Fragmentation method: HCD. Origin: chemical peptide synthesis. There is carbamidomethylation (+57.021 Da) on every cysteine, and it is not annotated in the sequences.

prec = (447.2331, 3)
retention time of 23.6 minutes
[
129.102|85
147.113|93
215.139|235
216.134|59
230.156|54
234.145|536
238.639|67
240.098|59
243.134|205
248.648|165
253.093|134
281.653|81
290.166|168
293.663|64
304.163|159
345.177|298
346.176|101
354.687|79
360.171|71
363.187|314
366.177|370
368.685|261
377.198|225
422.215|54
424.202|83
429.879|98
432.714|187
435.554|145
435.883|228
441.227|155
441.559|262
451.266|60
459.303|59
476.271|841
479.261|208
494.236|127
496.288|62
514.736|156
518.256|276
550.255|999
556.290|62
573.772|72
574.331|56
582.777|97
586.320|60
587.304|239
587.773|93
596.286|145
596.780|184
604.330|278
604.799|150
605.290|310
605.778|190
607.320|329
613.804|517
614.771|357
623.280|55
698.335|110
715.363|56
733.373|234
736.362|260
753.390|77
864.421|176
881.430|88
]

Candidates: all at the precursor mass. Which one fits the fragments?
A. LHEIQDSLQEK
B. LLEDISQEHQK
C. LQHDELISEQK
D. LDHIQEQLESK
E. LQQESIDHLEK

D, which is LDHIQEQLESK. The b and y ions that match come to 5 for A, 2 for B, 7 for C, 17 for D and 2 for E.

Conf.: near certain, 99%
Assignments: 129.102 y1-H2O; 147.113 y1; 215.139 int LE-CO; 216.134 y2-H2O; 234.145 y2; 238.639 y4(2+); 243.134 int LE; 253.093 int DH; 293.663 y5-H2O(2+); 304.163 b5(2+); 345.177 y3-H2O; 360.171 b6-NH3(2+); 363.187 y3; 366.177 b3; 368.685 b6(2+); 422.215 y7-H2O(2+); 424.202 b7-NH3(2+); 432.714 b7(2+); 441.227 p-H2O(3+); 441.559 p-NH3(3+); 451.266 a4; 476.271 y4; 479.261 b4; 494.236 int DHIQ; 556.290 y9(2+); 586.320 y5-H2O; 587.304 y5-NH3; 604.330 y5; 604.799 y10-H2O(2+); 605.290 y10-NH3(2+); 607.320 b5; 613.804 y10(2+); 715.363 y6-H2O; 733.373 y6; 736.362 b6; 864.421 b7